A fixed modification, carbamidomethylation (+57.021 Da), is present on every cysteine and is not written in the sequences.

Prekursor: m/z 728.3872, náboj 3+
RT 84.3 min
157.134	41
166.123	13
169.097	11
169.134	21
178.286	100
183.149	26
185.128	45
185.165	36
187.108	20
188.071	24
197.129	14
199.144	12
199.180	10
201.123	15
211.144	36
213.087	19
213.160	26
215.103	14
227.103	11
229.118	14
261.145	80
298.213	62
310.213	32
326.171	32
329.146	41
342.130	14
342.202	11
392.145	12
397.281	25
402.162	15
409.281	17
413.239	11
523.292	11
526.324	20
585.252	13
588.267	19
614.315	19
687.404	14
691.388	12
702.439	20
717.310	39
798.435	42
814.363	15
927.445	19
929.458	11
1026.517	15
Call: AILVESGQPVEFDEPLVVIE
Probability: 0.90
Modifications: none
Molecular formula: C100H159N21O33
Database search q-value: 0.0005
Organism: Escherichia coli
Observed mass: 2182.140 Da
Residues the ladder does not order: A1-I2, S6-Q8, P9-V18, I19-E20
What each peak is: a2 (157.134), b2 (185.128), y2 (261.145), b3 (298.213), int. PLV (310.213), int. PVE (326.171), int. DEP (342.130), y3-H2O (342.202), int. EFD (392.145), b4 (397.281), int. ESGQ (402.162), int. PLVV (409.281), b5 (526.324), int. PVEFD (588.267), int. PVEFDE (717.310), b8 (798.435)

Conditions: Organism: Escherichia coli. Conditions of this sample: run type: fraction series; strain: K12; material: affinity pull-down eluate from cell lysate; genotype: SPA-tagged nusG; treatment: anti-FLAG pull-down, bait NusG; extract: sulfo-SDA crosslinked tryptic peptides, peptide size exclusion fraction; fraction: SEC fraction 07. The peptides result from digestion with trypsin. Instrument | Orbitrap Fusion Lumos.